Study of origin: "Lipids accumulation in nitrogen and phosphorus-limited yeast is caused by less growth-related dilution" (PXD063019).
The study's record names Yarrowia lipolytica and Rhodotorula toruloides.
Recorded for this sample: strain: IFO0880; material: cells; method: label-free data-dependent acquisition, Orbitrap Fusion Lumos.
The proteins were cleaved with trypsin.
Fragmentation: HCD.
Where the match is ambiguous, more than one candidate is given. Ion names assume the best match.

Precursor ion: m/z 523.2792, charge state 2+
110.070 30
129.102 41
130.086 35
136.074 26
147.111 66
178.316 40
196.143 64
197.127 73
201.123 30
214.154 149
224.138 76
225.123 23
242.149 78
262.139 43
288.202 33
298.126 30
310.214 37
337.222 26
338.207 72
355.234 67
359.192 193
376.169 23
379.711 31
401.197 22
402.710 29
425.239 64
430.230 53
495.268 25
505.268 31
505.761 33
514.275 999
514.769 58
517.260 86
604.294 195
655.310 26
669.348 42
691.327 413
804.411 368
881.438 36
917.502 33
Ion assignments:
- y1-H2O, 129.10
- y1-NH3, 130.09
- y1, 147.11
- internal LS, 201.12
- a2, 214.15
- b2-H2O, 224.14
- b2-NH3, 225.12
- b2, 242.15
- y2, 262.14
- b3-H2O, 337.22
- b3-NH3, 338.21
- b3, 355.23
- y3, 359.19
- y8 2+, 402.71
- b4-NH3, 425.24
- y4, 430.23
- p-H2O 2+, 514.28
- p-NH3 2+, 514.77
- y5, 517.26
- y6, 604.29
- b7-H2O, 669.35
- y7, 691.33
- y8, 804.41
- b9-H2O, 881.44
- y9, 917.50
Peptide: QLLSSSAPDK (confidence 0.99)
Mods: none
Calculated monoisotopic mass: 1044.5451 Da
Observed mass: 1044.544 Da
Specificity: one end was not made by the enzyme
Order not fixed by the main ion series: none